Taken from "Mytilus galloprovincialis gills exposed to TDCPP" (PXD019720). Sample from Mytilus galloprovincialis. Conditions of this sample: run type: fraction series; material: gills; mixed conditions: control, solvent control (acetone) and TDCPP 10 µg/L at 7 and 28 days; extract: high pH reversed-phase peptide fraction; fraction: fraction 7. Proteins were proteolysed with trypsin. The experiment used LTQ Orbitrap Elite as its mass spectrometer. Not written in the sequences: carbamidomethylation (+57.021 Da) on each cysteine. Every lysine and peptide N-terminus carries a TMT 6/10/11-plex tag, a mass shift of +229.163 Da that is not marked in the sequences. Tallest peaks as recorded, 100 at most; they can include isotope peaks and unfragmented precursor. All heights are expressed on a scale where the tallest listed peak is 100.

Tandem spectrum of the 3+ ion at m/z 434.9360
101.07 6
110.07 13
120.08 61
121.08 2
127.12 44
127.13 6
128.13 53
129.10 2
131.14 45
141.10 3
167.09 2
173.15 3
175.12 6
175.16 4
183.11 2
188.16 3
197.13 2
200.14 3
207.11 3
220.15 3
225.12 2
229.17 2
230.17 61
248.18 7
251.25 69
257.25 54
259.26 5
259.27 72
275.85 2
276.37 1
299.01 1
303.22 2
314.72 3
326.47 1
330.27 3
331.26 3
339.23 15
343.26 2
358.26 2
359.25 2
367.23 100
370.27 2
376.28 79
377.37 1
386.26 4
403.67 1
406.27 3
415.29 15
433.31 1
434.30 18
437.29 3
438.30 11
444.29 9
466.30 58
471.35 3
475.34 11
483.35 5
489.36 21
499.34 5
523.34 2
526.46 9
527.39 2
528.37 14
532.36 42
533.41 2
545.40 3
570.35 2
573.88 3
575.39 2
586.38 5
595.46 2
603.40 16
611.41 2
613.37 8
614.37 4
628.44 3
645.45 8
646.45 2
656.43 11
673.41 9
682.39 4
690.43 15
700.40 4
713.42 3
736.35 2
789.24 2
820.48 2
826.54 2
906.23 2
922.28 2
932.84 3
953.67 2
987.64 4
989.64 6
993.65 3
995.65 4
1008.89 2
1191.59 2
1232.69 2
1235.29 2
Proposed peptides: {"HVFSNLK": "firm, 99%"}
PTMs: only the fixed ones | Bonds covered: 6 of 6 | Precursor neutral mass: 1301.786 Da
Assignments: 367.23 -> b1, 376.28 -> y1, 120.08 -> Imm-F, 230.17 -> tag ion, 466.30 -> b2, 128.13 -> reporter, 131.14 -> reporter, 127.12 -> reporter, 489.36 -> y2, 603.40 -> y3, 339.23 -> a1, 690.43 -> y4, 110.07 -> Imm-H, 438.30 -> a2, 673.41 -> y4-NH3, 613.37 -> b3, 127.13 -> reporter, 586.38 -> y3-NH3, 682.39 -> b4-H2O, 614.37 -> b3+i, 700.40 -> b4, 471.35 -> y2-H2O, 359.25 -> y1-NH3, 121.08 -> Imm-F+i, 820.48 -> y5-NH3, 358.26 -> y1-H2O